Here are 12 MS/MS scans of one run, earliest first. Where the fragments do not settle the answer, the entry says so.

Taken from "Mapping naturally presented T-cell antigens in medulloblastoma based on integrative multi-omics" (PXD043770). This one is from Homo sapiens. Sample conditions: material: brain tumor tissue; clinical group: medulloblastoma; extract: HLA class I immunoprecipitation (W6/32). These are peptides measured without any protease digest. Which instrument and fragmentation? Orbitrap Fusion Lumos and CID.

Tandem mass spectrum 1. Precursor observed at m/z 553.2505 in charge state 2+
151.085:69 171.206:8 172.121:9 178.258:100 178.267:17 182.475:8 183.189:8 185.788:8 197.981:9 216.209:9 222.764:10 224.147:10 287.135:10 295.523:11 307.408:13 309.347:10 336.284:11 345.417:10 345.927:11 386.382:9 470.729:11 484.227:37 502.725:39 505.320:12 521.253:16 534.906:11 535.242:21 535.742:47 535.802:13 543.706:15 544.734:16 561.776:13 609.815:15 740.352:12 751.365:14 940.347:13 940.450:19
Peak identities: none
ID: not identified
Precursor neutral mass: 1104.486 Da

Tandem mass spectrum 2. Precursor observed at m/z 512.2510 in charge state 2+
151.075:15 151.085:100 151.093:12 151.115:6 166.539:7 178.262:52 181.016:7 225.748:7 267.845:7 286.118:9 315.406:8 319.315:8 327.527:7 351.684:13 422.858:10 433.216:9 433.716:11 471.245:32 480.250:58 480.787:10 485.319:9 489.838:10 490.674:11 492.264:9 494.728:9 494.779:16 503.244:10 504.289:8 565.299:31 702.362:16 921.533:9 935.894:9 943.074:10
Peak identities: none
ID: no peptide assigned
Precursor neutral mass: 1022.487 Da

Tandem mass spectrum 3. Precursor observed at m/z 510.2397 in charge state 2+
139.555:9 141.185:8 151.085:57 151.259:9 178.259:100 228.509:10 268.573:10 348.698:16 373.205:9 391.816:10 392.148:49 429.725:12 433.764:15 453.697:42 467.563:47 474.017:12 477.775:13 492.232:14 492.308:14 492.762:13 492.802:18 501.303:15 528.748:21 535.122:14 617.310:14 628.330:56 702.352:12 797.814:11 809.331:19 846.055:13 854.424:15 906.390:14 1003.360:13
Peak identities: y3+ (392.148); y8++ (453.697); b6+ (628.330); y7+ (809.331); b8+ (854.424); y8+ (906.390)
ID: IPKSSDPEM[Oxidation]
Assignment confidence: highly likely, 90%
Other possibilities: none close
Chemical formula: C42H70N10O17S
Source protein: Transcription factor E3 (TFE3, P19532)
Precursor neutral mass: 1018.465 Da

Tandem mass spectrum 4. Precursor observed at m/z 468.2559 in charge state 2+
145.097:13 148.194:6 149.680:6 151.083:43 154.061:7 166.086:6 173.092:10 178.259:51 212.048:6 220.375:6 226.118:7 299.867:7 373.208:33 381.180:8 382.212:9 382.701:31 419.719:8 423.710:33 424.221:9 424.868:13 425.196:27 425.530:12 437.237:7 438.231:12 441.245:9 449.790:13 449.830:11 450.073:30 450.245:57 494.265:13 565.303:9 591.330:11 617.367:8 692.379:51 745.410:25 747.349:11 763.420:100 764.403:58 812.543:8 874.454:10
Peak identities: none
ID: no confident match
Precursor neutral mass: 934.497 Da

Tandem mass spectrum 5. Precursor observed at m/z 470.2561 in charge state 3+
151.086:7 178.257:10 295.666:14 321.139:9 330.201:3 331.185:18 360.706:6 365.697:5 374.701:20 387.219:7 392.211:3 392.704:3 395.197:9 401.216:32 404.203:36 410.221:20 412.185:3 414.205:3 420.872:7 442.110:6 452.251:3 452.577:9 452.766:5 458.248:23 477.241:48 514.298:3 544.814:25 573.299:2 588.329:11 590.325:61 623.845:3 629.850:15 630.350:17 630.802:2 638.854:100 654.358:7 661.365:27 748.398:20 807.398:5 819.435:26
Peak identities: none
ID: unassigned
Precursor neutral mass: 1407.746 Da

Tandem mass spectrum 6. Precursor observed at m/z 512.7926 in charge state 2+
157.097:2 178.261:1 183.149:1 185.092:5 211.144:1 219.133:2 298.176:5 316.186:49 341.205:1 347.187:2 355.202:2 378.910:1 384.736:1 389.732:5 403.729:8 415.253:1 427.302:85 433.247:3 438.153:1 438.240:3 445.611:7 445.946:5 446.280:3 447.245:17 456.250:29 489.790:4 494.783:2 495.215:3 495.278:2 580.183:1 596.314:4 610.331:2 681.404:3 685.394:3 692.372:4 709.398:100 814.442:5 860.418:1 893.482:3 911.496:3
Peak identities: internal-PS-CO (157.097); internal-PS (185.092); y2+ (219.133); b3-H2O+ (298.176); b3+ (316.186); b6++ (355.202); b7++ (403.729); b8-H2O++ (438.240); b8++ (447.245); y8++ (456.250); a6+ (681.404); b6-NH3+ (692.372); b6+ (709.398); b8+ (893.482); y8+ (911.496)
ID: LTTHQKPSI
Assignment confidence: highly likely, 85%
Other possibilities: something else, less likely, 15%
Chemical formula: C45H77N13O14
Source protein: Dynein axonemal heavy chain 7 (DNAH7, Q8WXX0)
Precursor neutral mass: 1023.571 Da

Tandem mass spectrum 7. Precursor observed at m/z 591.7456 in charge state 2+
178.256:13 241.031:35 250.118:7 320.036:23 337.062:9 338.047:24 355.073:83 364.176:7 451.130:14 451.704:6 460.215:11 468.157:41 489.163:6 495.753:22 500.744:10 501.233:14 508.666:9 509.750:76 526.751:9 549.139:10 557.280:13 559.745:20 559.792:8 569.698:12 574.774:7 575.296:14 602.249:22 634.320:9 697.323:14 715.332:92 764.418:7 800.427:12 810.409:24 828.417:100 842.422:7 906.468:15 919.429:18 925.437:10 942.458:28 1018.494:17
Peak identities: none
ID: unknown
Precursor neutral mass: 1181.477 Da

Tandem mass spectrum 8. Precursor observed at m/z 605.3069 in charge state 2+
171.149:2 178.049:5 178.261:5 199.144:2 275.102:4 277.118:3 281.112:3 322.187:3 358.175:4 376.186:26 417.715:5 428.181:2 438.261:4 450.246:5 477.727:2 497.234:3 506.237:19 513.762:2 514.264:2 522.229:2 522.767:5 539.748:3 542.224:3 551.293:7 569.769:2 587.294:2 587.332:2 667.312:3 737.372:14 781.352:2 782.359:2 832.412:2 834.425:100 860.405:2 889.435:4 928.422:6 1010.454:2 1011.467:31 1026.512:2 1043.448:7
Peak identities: none
ID: no peptide assigned
Precursor neutral mass: 1208.599 Da
Some peaks fit a peptide that may have been co-isolated: KYM[Oxidation]DINFDF/2 at m/z 604.77, with y2+ (281.112); y3+ (428.181); y4+ (542.224); b5+ (667.312); b6+ (781.352); b7+ (928.422); b8+ (1043.448)

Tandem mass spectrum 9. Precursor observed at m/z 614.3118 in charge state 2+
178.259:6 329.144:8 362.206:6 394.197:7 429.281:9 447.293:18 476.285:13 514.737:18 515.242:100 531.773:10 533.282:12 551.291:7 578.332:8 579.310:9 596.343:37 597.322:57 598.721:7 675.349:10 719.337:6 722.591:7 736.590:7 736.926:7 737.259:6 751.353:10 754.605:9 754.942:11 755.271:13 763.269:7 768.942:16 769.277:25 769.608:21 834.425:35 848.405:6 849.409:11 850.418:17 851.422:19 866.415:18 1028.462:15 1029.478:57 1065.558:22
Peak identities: none
ID: no peptide assigned
Precursor neutral mass: 1226.609 Da

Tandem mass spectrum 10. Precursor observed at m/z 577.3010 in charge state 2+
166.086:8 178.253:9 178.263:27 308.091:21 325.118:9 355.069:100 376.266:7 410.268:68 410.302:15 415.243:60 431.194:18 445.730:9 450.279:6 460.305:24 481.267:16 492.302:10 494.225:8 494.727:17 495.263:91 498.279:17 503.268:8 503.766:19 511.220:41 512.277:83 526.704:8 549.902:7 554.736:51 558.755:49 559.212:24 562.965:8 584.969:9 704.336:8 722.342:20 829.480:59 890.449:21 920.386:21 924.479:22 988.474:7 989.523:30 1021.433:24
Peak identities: none
ID: no peptide assigned
Precursor neutral mass: 1152.587 Da

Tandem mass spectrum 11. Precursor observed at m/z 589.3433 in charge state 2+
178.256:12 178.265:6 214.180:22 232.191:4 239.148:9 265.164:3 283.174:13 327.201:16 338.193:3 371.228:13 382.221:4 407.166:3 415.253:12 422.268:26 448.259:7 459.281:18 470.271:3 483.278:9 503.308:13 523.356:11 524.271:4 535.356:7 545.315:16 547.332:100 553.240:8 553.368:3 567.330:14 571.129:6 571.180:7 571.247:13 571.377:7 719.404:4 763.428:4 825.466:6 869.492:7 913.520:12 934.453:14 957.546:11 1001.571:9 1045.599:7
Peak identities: none
ID: no reliable match
Precursor neutral mass: 1176.672 Da

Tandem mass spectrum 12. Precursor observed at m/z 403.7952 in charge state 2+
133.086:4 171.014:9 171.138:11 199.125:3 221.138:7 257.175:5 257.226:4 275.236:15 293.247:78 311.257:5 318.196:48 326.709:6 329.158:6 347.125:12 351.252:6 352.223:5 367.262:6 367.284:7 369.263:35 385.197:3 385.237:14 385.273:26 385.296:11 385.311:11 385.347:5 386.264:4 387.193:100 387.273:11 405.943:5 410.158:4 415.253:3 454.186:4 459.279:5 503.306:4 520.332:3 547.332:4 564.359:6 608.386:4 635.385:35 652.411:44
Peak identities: none
ID: unassigned
Precursor neutral mass: 805.576 Da